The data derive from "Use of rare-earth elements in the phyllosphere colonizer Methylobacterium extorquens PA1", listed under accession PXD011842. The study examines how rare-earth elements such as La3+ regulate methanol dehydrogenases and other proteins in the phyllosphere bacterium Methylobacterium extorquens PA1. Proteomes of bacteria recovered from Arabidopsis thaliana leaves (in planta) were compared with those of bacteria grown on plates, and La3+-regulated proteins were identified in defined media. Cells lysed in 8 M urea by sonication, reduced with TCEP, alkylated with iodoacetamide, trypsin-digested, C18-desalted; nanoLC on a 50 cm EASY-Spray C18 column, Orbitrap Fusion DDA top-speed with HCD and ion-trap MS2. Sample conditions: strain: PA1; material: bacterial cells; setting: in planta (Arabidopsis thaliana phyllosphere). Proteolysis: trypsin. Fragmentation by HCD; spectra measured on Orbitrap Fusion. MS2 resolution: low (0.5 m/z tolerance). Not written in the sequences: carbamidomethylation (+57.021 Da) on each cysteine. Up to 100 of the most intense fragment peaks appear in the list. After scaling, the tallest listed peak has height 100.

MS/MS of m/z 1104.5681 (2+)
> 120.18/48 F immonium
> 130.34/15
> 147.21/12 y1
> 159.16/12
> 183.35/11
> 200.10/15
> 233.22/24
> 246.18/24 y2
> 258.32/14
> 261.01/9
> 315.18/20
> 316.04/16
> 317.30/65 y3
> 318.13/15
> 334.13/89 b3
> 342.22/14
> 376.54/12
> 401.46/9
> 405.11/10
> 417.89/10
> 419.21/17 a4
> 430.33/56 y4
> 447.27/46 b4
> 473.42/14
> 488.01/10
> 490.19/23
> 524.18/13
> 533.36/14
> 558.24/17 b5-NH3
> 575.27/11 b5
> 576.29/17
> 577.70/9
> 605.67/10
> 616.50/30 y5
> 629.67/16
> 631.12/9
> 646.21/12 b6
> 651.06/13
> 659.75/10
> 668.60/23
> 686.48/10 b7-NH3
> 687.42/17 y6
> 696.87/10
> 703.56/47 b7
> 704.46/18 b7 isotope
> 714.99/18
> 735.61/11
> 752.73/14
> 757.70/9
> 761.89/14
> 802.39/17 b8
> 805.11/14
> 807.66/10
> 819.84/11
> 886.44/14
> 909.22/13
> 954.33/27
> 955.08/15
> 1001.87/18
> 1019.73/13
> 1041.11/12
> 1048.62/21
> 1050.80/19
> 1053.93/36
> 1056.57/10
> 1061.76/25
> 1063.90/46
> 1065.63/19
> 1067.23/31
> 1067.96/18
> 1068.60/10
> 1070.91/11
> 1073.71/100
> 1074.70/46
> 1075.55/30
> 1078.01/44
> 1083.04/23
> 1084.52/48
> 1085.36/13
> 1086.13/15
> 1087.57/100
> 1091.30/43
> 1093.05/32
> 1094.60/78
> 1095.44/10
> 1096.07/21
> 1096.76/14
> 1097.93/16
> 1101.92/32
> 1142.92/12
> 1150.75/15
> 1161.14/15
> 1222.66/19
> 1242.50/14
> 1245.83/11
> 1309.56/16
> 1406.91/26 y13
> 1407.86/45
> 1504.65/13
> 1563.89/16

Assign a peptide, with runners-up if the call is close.
1) ADFIQAGVGQFGSGWAWLAVK [99%]

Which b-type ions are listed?
b3, b4, b5, b6, b7 and b8.